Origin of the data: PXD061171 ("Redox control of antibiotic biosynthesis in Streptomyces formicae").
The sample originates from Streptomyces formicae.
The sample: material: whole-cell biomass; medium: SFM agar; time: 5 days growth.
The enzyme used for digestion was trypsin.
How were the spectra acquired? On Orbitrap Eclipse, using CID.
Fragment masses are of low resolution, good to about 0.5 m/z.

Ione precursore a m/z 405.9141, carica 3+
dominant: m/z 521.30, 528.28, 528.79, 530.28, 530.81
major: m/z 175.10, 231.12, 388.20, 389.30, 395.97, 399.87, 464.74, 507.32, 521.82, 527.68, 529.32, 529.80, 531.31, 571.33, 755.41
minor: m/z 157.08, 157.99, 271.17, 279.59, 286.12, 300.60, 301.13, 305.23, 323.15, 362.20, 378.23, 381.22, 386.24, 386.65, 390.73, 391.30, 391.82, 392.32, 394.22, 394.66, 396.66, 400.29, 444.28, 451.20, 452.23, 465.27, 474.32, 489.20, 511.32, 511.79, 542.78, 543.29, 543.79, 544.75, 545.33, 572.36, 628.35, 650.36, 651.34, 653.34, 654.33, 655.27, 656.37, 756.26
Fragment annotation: {"157.08": "y(1)-18", "175.10": "y(1)", "231.12": "b(1)^2", "271.17": "y(2)-17", "279.59": "b(2)^2", "286.12": "y(4)^2", "378.23": "y(6)^2", "399.87": "precursor-18^3", "464.74": "b(5)^2", "474.32": "y(3)", "521.30": "b(6)^2", "530.28": "a(2)", "571.33": "y(4)", "572.36": "y(4) M+1", "628.35": "b(3)-17", "755.41": "y(6)", "756.26": "y(6) M+1"}
Putative IDs: {"(tmtpro)-RPSPWLR": "99%"}
Monoisotopic mass: 1214.7209 Da
Error: -0.3 ppm
Share of listed intensity explained: 31%
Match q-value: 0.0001
Source protein: Putative cytochrome P450 (KY5_3595, A0A291QAW5)
Protein positions: 394-400
Stretches of unproven order: none